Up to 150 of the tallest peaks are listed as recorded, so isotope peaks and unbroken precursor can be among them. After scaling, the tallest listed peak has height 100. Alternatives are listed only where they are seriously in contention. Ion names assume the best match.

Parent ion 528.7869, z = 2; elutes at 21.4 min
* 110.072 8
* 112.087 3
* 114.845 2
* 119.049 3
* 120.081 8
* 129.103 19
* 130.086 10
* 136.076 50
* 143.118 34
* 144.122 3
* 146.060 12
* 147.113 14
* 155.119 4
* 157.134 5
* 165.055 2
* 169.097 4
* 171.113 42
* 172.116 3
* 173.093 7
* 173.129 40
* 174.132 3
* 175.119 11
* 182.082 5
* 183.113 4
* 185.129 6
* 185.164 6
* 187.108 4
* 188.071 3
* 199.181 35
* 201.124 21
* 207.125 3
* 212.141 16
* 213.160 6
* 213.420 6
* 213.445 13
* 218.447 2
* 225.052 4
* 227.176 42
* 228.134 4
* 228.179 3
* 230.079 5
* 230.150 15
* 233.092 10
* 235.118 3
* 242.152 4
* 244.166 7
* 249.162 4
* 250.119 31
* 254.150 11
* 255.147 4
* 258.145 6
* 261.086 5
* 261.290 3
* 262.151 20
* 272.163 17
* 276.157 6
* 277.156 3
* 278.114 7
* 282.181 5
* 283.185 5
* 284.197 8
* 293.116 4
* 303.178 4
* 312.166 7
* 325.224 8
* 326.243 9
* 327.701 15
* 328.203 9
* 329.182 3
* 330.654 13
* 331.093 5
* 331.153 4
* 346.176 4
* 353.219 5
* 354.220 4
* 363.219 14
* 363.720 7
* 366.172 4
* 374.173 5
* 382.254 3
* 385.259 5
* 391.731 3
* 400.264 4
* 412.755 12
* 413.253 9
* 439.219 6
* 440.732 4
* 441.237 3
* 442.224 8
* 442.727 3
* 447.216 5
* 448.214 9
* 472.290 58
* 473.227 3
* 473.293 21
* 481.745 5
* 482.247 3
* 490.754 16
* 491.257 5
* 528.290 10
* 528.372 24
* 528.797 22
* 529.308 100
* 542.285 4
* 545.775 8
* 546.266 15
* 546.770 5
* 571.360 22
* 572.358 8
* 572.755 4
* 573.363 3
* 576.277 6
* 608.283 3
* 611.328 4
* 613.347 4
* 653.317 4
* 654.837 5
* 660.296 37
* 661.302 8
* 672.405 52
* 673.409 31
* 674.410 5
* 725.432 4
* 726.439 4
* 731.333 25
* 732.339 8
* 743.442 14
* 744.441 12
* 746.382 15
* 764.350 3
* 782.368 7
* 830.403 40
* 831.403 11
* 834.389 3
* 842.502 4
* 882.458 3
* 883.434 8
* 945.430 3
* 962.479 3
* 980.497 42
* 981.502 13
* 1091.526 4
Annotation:
  175.119 y1 +R
  262.151 y2 +S
  448.214 y4 +AD
  660.296 y6 +PD
  330.654 y6++
  731.333 y7 +A
  366.172 y7++
  830.403 y8 +V
  227.176 b2 +LL
  326.243 b3 +V
  882.458 b9
  199.181 a2
  284.197 internal LVA
  112.087 imm(R-NH3)
  228.179 b2 M+1
  331.153 y6++ M+1
  661.302 y6 M+1
  732.339 y7 M+1
  831.403 y8 M+1
Candidates:
- LLVAPDADSR, firm, 99%
Monoisotopic mass: 1055.5611 Da | Share of listed intensity explained: 19% | Bond coverage: 6 of 9 | Species: Danio rerio | Order taken from the database: P5-D6, A7-D8

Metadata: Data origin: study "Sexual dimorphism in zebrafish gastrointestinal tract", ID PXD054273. The sample is from Danio rerio. Sample conditions: material: gastrointestinal tract. Protein cleavage by trypsin. Acquisition: HCD on Q Exactive HF.